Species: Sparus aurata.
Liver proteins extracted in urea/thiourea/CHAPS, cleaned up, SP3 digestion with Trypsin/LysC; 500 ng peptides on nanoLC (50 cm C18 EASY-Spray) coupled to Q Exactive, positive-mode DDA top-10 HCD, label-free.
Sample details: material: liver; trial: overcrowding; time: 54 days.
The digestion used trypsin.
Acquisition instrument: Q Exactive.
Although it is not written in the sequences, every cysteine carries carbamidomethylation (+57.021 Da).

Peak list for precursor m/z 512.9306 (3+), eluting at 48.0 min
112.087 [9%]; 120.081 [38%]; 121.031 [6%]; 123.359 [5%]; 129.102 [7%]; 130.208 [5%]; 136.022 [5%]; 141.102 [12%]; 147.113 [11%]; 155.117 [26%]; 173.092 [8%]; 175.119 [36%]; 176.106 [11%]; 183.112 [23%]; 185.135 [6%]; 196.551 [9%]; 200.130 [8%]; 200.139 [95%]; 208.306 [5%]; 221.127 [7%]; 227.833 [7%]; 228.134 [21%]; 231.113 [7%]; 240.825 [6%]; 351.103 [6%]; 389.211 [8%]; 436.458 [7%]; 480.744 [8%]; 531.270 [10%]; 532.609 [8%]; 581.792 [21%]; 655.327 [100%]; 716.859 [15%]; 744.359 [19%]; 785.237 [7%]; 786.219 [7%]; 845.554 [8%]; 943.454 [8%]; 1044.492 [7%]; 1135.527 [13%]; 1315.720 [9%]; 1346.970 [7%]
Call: NIFTTAQSERVDR, very high, 99%
Modified residues: none
Formula: C64H105N21O23
Calculated monoisotopic mass: 1535.7692 Da
Intensity explained: 59%
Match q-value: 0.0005
Protein: Sulfotransferase (LOC115575714, A0A671Z0V4)
Residues: 271-283
Species: Sparus aurata
Neutral mass: 1535.770 Da
Peak labels:
112.087  R-NH3 immonium
120.081  F immonium
173.092  internal TA
175.119  y1
200.139  a2
228.134  b2
389.211  y3
480.744  y8(2+)
531.270  y9(2+)
581.792  y10(2+)
655.327  y11(2+)
744.359  y6-NH3
943.454  y8-NH3